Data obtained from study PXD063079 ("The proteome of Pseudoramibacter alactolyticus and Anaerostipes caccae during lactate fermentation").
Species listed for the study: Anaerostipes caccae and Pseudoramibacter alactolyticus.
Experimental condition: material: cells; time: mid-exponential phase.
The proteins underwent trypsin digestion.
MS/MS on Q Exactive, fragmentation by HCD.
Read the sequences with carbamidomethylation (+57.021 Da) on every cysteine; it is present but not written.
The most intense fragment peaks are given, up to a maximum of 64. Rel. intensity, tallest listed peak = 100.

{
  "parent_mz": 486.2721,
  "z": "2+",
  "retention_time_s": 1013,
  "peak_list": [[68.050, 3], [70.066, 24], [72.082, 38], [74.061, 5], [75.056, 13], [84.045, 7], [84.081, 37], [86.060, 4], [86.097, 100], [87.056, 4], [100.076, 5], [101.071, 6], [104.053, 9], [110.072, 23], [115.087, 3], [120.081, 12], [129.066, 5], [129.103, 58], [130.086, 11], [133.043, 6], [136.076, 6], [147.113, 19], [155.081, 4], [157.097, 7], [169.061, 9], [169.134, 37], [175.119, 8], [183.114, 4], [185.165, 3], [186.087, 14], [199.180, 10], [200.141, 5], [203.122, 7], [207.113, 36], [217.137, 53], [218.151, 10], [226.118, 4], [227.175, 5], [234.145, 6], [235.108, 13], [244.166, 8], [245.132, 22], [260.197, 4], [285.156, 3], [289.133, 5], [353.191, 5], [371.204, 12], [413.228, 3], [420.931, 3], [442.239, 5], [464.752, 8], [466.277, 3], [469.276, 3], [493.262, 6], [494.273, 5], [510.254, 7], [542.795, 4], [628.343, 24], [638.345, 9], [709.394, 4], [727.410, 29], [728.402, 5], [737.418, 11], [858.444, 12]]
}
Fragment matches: 147.11 y1, 234.15 y2, 371.20 y3, 442.24 y4, 628.34 y6, 727.41 y7, 858.44 y8, 245.13 b2, 129.10 y1-H2O, 130.09 y1-NH3, 353.19 y3-H2O, 709.39 y7-H2O, 217.14 a2, 72.08 immonium V, 84.08 immonium K-NH3, 86.10 immonium L/I, 104.05 immonium M, 110.07 immonium H
Candidate: IMVSVAHSK - 0.99
Mods: none | Molecular formula: C42H74N12O12S | Calculated mass: 970.5270 Da | Error: +2.7 ppm | Matched intensity: 56% | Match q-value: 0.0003 | From protein: Glycosyl hydrolase-like 10 domain-containing protein (ANACAC_03512, B0MIQ7) | Residues: 146-154 | Observed mass: 970.530 Da | Stretches of unproven order: S4-V5